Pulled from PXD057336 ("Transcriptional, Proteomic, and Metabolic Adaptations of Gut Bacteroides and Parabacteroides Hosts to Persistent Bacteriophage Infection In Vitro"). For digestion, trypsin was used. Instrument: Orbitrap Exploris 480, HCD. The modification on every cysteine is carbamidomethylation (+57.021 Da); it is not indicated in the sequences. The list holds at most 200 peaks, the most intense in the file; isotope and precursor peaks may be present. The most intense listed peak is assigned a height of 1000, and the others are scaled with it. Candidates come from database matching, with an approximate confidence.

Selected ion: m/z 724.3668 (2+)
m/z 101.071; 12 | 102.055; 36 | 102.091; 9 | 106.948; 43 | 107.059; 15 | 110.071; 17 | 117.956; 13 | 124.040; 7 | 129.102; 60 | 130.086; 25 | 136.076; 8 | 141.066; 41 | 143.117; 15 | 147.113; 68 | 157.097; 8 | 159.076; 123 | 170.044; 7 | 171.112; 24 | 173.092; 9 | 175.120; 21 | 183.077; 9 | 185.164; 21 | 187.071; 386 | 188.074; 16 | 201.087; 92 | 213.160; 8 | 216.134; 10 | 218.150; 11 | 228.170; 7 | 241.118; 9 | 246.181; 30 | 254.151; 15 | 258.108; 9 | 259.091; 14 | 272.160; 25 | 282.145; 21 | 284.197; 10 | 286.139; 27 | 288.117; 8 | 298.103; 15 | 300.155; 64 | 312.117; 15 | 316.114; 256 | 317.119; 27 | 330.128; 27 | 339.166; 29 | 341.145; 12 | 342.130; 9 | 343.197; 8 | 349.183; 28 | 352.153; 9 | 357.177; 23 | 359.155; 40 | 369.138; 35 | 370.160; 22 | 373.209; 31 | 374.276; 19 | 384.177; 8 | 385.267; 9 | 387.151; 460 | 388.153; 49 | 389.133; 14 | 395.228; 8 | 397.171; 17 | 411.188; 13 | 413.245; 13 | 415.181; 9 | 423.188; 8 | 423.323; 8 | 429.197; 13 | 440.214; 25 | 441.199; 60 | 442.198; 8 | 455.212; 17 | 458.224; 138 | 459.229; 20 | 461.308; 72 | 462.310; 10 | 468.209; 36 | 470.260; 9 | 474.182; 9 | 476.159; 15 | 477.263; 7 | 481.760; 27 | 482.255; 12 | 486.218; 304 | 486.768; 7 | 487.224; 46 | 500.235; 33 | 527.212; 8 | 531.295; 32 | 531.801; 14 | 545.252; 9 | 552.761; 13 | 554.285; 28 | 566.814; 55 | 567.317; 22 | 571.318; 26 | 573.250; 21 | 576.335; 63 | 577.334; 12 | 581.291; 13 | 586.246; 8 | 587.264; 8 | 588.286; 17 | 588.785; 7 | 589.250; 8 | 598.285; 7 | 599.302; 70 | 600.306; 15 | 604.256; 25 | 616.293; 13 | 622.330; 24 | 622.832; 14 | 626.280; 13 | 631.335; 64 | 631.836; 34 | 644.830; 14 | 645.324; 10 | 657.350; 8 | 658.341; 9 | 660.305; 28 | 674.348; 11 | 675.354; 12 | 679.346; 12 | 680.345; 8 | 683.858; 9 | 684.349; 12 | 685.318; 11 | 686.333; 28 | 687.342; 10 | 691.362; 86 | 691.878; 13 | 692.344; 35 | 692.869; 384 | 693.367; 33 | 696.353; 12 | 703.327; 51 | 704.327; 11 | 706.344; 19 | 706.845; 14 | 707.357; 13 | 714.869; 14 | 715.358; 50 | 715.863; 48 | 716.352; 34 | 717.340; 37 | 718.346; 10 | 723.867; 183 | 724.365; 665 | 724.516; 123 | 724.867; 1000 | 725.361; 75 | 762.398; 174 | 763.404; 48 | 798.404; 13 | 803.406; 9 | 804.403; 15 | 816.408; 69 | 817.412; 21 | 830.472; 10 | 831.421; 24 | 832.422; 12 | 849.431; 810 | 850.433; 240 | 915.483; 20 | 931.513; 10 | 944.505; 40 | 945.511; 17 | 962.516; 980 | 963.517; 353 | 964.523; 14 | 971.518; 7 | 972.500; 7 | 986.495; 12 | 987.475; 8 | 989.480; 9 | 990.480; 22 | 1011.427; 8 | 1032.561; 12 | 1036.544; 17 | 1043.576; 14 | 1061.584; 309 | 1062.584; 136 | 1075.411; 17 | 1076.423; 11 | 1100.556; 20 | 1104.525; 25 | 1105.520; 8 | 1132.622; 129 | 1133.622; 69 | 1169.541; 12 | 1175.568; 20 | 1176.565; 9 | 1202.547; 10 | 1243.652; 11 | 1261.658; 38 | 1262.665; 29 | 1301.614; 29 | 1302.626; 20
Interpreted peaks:
ion	m/z
precursor^2+ isotope	724.867
y(9)	962.516
y(8)	849.431
precursor^2+	724.365
b(4)	387.151
b(2)	187.071
y(9) isotope	963.517
y(10)	1061.584
b(5)	486.218
b(3)	316.114
y(8) isotope	850.433
y(7)	762.398
a(5)	458.224
y(10) isotope	1062.584
y(11)	1132.622
a(2)	159.076
EA internal	201.087
y(6)	691.362
y(4)	461.308
b(6)	599.302
y(11) isotope	1133.622
y(1)	147.113
y(12)^2+	631.335
EAV internal	300.155
y(5)	576.335
y(1)-H2O	129.102
y(11)^2+	566.814
precursor-H2O^2+	715.358
b(4) isotope	388.153
y(7) isotope	763.404
precursor-H2O^2+ isotope	715.863
b(5) isotope	487.224
y(9)-H2O	944.505
a(4)	359.155
y(12)	1261.658
immonium E	102.055
b(5)-H2O	468.209
b(4)-H2O	369.138
y(12)^2+ isotope	631.836
y(10)^2+	531.295
y(2)	246.181
y(12) isotope	1262.665
b(13)	1301.614
b(7)	686.333
EEA internal	330.128
b(3) isotope	317.119
y(9)^2+	481.760
y(1)-NH3	130.086
ISA internal	272.160
y(8)-H2O	831.421
AV internal	171.112
y(12)-H2O^2+	622.330
y(11)^2+ isotope	567.317
EAV-H2O internal	282.145
VI-CO internal	185.164
b(13) isotope	1302.626
a(5) isotope	459.229
y(3)	374.276
y(9)-H2O isotope	945.511
b(2) isotope	188.074
ISA-H2O internal	254.151
EEA-H2O internal	312.117
AV-CO internal	143.117
b(3)-H2O	298.103
b(6) isotope	600.306
y(9) 2nd isotope	964.523
y(12)-H2O^2+ isotope	622.832
y(10)-H2O	1043.576
EE internal	259.091
y(10)^2+ isotope	531.801
SADD internal	389.133
EEAV internal	429.197
b(6)-H2O	581.291
y(8)-H2O isotope	832.422
y(5) isotope	577.334
y(12)-H2O	1243.652
SK internal	216.134
y(4) isotope	462.310
b(12)	1202.547
b(7) isotope	687.342
AVI internal	284.197
EA-CO internal	173.092
EA-H2O internal	183.077
a(7)	658.341
VI internal	213.160
a(3)	288.117
y(2)-H2O	228.170
Candidate peptides:
1. GEEAVISADDSKVK - very high
Mods: none
Monoisotopic mass: 1446.7202 Da
Error: -0.8 ppm
Share of listed intensity explained: 77%
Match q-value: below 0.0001
Protein: Acetate kinase (ackA, A0A4Q5H830)
Location: 364-377
Organism: Bacteroides intestinalis
Order taken from the database: G1-E2